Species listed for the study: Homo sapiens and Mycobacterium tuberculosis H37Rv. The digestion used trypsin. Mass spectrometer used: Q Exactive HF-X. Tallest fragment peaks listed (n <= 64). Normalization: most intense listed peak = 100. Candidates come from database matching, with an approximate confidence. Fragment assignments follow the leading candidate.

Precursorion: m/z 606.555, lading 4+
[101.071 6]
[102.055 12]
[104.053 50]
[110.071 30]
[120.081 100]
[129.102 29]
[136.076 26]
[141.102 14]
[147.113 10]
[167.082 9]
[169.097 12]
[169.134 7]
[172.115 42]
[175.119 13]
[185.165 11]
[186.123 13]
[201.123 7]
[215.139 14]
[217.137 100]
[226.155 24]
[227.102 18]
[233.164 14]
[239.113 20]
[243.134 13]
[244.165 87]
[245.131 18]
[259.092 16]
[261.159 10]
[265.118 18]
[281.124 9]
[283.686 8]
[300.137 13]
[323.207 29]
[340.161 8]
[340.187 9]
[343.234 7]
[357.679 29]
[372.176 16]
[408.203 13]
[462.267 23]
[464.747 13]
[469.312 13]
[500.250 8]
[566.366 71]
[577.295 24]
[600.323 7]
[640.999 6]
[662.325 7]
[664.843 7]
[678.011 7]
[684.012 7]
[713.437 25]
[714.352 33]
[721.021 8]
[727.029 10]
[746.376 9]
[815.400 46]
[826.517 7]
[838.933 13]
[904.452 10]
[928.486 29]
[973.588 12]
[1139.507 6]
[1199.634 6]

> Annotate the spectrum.
y(1) +R (175.12), y(4) +SSI (462.27), y(5) +D (577.30), y(6) +H (714.35), y(6)²⁺ (357.68), y(7) +T (815.40), y(7)²⁺ (408.20), y(8) +L (928.49), y(8)²⁺ (464.75), y(11) +ASI (1199.63), y(11)²⁺ (600.32), y(12)²⁺ +E (664.84), y(13)²⁺ +Y (746.38), y(14)²⁺ +K(cam) (838.93), y(15)²⁺ +M (904.45), y(16)³⁺ +I (641.00), y(17)³⁺ +E (684.01), y(18)³⁺ +E (727.03), b(2) +ML (245.13), a(2) (217.14), int SI (201.12), int LT (215.14), int TH (239.11), int LE (243.13), int EE (259.09), int LEE (372.18), immonium E (102.06), immonium M (104.05), immonium H (110.07), immonium Y (136.08)

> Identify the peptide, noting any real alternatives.
- MLEEIMK(cam)YEASILTHDSSIR 90%

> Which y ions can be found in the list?
y1, y4, y5, y6, y7, y8, y11, y12, y13, y14, y15, y16, y17 and y18.

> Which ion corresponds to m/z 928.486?
You are looking at y(8) at m/z 928.486, which corresponds to the last 8 residues (LTHDSSIR), charge 1+.

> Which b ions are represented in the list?
b2.